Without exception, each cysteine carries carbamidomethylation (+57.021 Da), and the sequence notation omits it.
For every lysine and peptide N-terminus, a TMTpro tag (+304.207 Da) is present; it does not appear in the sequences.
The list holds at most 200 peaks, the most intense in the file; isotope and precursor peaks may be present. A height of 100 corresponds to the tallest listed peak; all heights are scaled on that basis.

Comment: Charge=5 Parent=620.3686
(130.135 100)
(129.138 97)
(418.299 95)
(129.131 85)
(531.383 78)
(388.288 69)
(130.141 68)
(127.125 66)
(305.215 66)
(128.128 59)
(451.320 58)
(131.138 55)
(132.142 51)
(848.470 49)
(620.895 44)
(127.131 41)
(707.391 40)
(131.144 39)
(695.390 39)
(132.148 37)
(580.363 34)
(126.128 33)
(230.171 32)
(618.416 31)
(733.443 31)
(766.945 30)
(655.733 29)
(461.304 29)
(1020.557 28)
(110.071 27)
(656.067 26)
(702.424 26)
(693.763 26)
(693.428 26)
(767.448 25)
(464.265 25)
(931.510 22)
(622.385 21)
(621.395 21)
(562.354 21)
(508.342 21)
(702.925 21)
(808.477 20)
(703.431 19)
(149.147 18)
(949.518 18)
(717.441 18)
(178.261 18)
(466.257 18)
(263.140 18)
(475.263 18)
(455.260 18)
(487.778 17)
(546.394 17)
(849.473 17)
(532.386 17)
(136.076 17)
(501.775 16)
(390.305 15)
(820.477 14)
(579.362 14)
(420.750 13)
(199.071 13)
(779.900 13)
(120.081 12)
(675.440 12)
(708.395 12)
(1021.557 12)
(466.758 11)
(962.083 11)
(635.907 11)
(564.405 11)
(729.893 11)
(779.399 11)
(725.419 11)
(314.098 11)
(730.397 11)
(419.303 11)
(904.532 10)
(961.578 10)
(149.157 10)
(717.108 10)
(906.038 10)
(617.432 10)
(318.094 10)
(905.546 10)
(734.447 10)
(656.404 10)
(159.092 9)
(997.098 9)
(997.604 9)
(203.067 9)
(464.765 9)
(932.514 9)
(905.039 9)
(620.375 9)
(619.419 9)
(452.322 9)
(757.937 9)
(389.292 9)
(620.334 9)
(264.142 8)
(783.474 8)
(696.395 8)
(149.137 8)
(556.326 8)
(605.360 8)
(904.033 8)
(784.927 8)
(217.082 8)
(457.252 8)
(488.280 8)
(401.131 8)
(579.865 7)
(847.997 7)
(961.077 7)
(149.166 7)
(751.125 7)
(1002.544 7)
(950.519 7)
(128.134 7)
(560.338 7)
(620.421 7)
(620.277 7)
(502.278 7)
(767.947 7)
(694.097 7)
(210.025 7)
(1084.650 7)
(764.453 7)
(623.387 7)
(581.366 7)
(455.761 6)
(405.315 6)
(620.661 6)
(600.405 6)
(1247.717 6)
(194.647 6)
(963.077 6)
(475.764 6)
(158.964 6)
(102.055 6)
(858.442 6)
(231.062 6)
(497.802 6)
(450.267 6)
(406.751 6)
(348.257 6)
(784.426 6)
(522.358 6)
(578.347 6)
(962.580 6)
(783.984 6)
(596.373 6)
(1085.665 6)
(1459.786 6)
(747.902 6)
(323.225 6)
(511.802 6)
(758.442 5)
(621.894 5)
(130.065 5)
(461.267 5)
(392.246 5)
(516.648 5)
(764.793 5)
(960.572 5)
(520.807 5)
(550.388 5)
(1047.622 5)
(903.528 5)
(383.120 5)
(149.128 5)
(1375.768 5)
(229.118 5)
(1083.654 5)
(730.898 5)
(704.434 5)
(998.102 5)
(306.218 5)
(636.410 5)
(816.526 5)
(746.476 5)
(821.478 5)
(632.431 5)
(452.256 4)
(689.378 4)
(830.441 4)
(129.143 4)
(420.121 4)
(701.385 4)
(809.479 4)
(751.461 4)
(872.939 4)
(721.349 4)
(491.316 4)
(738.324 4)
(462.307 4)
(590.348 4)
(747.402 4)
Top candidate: ILSDDTALKEYKIDEK
ID confidence: high, 99%
Next best: n/a
Modified residues: only the fixed ones; Elemental formula: C115[13C]28H237N23[15N]8O42; Calculated mass: 3096.8065 Da; Precursor mass error: +0.1 ppm; Intensity explained: 62%; Backbone bonds with an ion: 14 of 15; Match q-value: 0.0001; From protein: UV excision repair protein RAD23 homolog B (Rad23b, P54728); Taxon: Mus musculus; Residues whose order the peaks leave open: Y11-K12
Ions assigned: 451.320 is y1; 580.363 is y2; 695.390 is y3; 808.477 is y4; 702.424 is y6++; 766.945 is y7++; 655.733 is y8+++; 693.428 is y9+++; 717.108 is y10+++; 418.299 is b1; 531.383 is b2; 618.416 is b3; 733.443 is b4; 848.470 is b5; 949.518 is b6; 1020.557 is b7; 783.474 is b9++; 847.997 is b10++; 562.354 is y2-H2O; 757.937 is y7-H2O++; 600.405 is b3-H2O; 931.510 is b6-H2O; 1002.544 is b7-H2O; 390.305 is a1; 820.477 is a5; 199.071 is internal DT-H2O; 203.067 is internal SD; 217.082 is internal DT; 229.118 is internal ID; 231.062 is internal DD; 318.094 is internal SDD; 546.394 is internal LK; 596.373 is internal YK; 617.432 is internal ALK; 675.440 is internal LKE; 725.419 is internal KEY; 746.476 is internal ALKE; 102.055 is Imm-E; 136.076 is Imm-Y; 305.215 is whole tag; 126.128 is reporter; 127.125 is reporter; 127.131 is reporter; 128.128 is reporter; 128.134 is reporter; 129.131 is reporter; 129.138 is reporter; 129.143 is reporter; 130.135 is reporter; 130.141 is reporter; 131.138 is reporter; 131.144 is reporter; 132.142 is reporter; 132.148 is reporter; 306.218 is whole tag iso1; 419.303 is b1 iso1; 452.322 is y1 iso1; 532.386 is b2 iso1; 581.366 is y2 iso1; 619.419 is b3 iso1; 656.067 is y8+++ iso1; 656.404 is y8+++ iso2; 693.763 is y9+++ iso1; 694.097 is y9+++ iso2; 696.395 is y3 iso1; 702.925 is y6++ iso1; 703.431 is y6++ iso2; 717.441 is y10+++ iso1; 734.447 is b4 iso1; 758.442 is y7-H2O++ iso1; 767.448 is y7++ iso1; 767.947 is y7++ iso2; 809.479 is y4 iso1; 821.478 is a5 iso1; 849.473 is b5 iso1; 932.514 is b6-H2O iso1; 950.519 is b6 iso1; 1021.557 is b7 iso1

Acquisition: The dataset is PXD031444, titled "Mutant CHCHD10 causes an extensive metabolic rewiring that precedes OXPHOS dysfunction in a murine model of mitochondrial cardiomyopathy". Species of origin: Mus musculus. Sample details: material: heart. Protein digestion was performed with trypsin. Setup: Orbitrap Fusion Lumos, HCD.